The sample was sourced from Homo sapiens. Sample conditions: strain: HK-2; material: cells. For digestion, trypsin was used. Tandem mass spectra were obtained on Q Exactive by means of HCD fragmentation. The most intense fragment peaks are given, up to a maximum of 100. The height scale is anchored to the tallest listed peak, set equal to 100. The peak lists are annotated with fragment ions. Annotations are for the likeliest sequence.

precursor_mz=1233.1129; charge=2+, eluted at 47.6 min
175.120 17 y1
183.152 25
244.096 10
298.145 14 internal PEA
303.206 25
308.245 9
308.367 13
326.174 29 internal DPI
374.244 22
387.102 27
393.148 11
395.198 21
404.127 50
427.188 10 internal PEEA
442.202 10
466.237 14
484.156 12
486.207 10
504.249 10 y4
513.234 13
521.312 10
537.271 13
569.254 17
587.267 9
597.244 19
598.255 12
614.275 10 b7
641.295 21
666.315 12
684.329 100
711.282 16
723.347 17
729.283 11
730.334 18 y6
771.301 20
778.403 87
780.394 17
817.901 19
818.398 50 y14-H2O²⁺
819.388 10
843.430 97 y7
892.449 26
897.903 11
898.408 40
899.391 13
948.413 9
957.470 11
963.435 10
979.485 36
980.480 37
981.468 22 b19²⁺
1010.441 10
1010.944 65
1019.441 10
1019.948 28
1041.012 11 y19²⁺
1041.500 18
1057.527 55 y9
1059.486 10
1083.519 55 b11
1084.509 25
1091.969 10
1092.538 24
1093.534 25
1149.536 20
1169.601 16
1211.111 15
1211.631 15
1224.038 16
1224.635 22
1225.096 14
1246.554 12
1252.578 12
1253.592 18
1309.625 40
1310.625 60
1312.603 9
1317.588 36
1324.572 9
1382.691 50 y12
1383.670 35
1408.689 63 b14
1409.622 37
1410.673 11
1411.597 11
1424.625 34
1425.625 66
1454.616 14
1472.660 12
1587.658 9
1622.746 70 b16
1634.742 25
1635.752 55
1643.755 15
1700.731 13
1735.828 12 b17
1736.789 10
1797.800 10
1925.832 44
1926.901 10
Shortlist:
#1 ASPEAASTPRDPIDVDLPEEAER (confidence 90%)
Mods: none; Mass error: +16.0 ppm; From protein: Protein PML (PML, P29590); Protein's organism: Homo sapiens